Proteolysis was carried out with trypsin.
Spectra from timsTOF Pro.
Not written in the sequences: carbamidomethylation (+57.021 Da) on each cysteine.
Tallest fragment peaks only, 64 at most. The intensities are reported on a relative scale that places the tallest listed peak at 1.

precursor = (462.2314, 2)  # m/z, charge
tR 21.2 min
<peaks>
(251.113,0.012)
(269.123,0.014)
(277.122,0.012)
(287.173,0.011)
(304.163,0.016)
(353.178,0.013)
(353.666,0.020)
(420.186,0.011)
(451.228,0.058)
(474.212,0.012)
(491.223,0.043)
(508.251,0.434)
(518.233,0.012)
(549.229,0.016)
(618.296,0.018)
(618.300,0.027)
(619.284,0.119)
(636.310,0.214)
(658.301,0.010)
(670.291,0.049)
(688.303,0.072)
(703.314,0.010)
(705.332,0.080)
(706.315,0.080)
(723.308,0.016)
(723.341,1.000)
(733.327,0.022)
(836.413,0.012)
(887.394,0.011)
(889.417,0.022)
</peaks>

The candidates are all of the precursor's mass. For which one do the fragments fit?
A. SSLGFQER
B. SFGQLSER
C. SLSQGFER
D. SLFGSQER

Answer: C
Matched b and y ions per candidate: 3 for A, 3 for B, 5 for C and 3 for D.

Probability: 0.99
Explained peaks: y2 304.163, y6-NH3 2+ 353.666, int SQGF 420.186, y3 451.228, y4-NH3 491.223, y4 508.251, y5-H2O 618.300, y5-NH3 619.284, y5 636.310, y6-H2O 705.332, y6-NH3 706.315, y6 723.341